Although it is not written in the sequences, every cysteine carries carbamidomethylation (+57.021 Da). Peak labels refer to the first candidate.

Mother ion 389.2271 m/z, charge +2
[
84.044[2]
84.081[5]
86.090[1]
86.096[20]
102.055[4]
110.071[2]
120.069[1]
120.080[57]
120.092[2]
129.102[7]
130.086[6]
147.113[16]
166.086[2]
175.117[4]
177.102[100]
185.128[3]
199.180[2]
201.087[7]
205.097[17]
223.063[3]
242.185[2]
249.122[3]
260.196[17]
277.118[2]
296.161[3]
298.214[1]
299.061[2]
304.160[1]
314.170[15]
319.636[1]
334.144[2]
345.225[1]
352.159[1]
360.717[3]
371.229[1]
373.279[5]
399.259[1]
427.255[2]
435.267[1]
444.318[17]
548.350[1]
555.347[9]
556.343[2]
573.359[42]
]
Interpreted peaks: imm. E-H2O 84.04, imm. K-NH3 84.08, imm. L/I 86.10, imm. E 102.06, imm. F 120.08, y1-H2O 129.10, y1-NH3 130.09, y1 147.11, a2 177.10, int(AL) 185.13, int(EA) 201.09, b2 205.10, y2-H2O 242.19, int(FE-CO) 249.12, y2 260.20, int(FE) 277.12, int(EAL-H2O) 296.16, int(ALL) 298.21, int(EAL) 314.17, y6++ 360.72, y3 373.28, int(EALL) 427.26, y4 444.32, y5-H2O 555.35, y5 573.36
Best match: GFEALLK
Probability correct: 99%
Elemental formula: C37H60N8O10 | Calculated mass: 776.4432 Da | Precursor error: -4.6 ppm | Share of listed intensity explained: 92% | Backbone bonds with an ion: 6 of 6 | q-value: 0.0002 | Order taken from the database: none

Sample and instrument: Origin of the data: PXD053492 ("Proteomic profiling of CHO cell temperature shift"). Biological source: Cricetulus griseus. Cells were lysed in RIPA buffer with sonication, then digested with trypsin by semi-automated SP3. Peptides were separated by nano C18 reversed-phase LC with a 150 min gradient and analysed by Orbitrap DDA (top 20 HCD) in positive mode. Conditions of this sample: strain: CHO-K1 (monoclonal antibody producing); material: cells; medium: SFM-II; treatment: temperature shift to 31 °C. The peptides come from proteins digested with trypsin. Spectra from Orbitrap Eclipse, fragmentation method HCD.